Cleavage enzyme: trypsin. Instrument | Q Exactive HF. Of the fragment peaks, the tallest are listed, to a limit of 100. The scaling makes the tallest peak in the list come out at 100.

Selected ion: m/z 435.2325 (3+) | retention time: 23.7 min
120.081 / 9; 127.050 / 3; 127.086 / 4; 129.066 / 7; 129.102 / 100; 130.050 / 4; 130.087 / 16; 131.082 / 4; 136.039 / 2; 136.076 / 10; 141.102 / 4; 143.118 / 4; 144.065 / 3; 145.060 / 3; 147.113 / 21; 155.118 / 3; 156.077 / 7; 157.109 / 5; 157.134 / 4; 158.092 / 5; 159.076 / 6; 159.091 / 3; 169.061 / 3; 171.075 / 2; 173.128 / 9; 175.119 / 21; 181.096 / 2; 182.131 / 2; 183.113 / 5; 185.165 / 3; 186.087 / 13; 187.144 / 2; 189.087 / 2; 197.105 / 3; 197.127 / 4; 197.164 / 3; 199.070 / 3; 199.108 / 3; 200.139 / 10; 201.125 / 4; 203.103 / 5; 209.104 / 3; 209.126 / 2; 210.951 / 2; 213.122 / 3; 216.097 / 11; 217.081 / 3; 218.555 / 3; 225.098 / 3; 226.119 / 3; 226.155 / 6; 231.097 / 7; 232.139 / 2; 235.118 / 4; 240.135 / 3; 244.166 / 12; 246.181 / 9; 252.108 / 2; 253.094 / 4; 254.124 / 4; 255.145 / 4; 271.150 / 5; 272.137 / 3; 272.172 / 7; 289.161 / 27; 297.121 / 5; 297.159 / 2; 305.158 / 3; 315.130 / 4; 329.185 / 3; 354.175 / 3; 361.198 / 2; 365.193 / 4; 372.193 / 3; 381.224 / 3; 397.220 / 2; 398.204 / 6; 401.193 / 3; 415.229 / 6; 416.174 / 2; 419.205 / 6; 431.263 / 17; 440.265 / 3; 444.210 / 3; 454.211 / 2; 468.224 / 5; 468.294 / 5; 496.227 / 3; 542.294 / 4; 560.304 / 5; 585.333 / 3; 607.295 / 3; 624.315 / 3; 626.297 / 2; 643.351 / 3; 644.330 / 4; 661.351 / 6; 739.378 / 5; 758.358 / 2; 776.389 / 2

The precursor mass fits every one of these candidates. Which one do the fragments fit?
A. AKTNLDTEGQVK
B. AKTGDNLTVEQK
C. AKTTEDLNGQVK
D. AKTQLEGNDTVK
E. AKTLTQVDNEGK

A, which is AKTNLDTEGQVK.

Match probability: 99%
Marked peaks: y1 (147.11), y2 (246.18), y4 (431.26), y5 (560.30), y6 (661.35), y7 (776.39), b2 (200.14), b4 (415.23), b6 (643.35), y1-18 (129.10), y1-17 (130.09), y5-18 (542.29), y6-17 (644.33), y7-18 (758.36), b2-18 (182.13), b2-17 (183.11), b4-18 (397.22), b4-17 (398.20), internal EGQ-18 (297.12), internal EGQ (315.13), internal TNL (329.19), internal TNLD (444.21)